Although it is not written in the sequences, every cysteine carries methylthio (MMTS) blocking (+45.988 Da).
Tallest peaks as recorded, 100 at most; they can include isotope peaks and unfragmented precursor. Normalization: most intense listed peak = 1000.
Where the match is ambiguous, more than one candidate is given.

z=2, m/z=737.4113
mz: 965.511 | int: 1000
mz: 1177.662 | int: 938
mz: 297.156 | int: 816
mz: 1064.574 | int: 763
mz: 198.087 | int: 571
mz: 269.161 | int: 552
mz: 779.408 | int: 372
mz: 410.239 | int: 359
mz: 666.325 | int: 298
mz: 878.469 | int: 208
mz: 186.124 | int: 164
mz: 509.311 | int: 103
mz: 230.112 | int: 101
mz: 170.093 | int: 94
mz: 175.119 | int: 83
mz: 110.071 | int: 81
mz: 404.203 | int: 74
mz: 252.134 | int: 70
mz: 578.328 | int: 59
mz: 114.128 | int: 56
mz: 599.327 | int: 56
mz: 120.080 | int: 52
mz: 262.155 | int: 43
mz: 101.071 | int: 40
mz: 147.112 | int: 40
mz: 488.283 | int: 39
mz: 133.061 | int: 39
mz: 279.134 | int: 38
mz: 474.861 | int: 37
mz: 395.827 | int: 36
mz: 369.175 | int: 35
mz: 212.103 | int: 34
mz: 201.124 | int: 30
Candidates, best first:
1. [+26.0157]-NGVLVSVLGTTTMR	probable
Modifications: an acetaldehyde adduct on the N-terminus
Calculated monoisotopic mass: 1472.8021 Da
Mass error: +4.0 ppm
Explained intensity: 85%
Backbone bonds with an ion: 8 of 13
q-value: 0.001
Organism: Homo sapiens
Residues whose order the peaks leave open: N1-G2, G9-M13
Peak annotations: 175.119 -> y1, 666.325 -> y6, 779.408 -> y7, 878.469 -> y8, 965.511 -> y9, 1064.574 -> y10, 1177.662 -> y11, 198.087 -> b2, 297.156 -> b3, 410.239 -> b4, 509.311 -> b5, 578.328 -> b6-H2O, 170.093 -> a2, 269.161 -> a3

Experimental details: Sample from Homo sapiens. Conditions of this sample: material: amniotic fluid. Proteins were subjected to digestion with trypsin. Instrument for these spectra: Orbitrap Exploris 480.